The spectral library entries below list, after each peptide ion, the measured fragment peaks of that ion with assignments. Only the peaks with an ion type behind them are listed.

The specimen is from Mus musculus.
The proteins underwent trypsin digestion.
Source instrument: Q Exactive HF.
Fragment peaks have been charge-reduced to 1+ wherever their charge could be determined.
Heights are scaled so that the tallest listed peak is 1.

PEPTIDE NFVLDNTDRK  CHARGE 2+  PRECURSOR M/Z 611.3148
147.113 0.027 = y1
185.165 0.023 = int. VL-CO
213.160 0.023 = int. VL
234.124 0.709 = a2
245.096 0.128 = b2-NH3
262.119 0.543 = b2
303.214 0.173 = y2
343.177 0.039 = b3-H2O
344.161 0.040 = b3-NH3
361.187 0.518 = b3
418.241 0.013 = y3
431.226 0.075 = y7²⁺
519.290 0.021 = y4
633.332 0.248 = y5
730.345 0.014 = y6-H2O
731.335 0.034 = y6-NH3
748.359 0.460 = y6
843.433 0.062 = y7-H2O
844.418 0.023 = y7-NH3
861.443 1.000 = y7
960.511 0.836 = y8
1107.580 0.083 = y9
1221.622 0.559 = p
Chance of being right: 0.99

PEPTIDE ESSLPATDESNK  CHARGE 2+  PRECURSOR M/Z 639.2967
147.113 0.010 = y1
169.097 0.011 = int. PA
173.129 0.021 = int. SL-CO
199.071 0.033 = b2-H2O
201.123 0.012 = int. SL
217.082 0.013 = b2
270.145 0.012 = int. PAT
286.104 0.188 = b3-H2O
304.113 0.066 = b3
399.188 0.028 = b4-H2O
422.197 0.032 = y8-H2O²⁺
477.231 0.036 = y4
514.215 0.014 = int. PATDE
592.258 0.031 = y5
693.303 0.050 = y6
764.344 0.034 = y7
843.386 0.025 = y8-H2O
844.373 0.021 = y8-NH3
861.395 1.000 = y8
1061.506 0.021 = y10
Chance of being right: 0.99

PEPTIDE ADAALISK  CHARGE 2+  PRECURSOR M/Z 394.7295
147.113 0.260 = y1
159.076 0.496 = a2
187.071 0.633 = b2
216.134 0.101 = y2-H2O
234.145 0.690 = y2
240.098 0.069 = b3-H2O
256.165 0.335 = int. AAL
258.108 0.404 = b3
347.229 0.408 = y3
371.192 0.216 = int. DAAL
460.313 0.418 = y4
531.350 0.460 = y5
602.387 1.000 = y6
717.414 0.438 = y7
Chance of being right: 0.99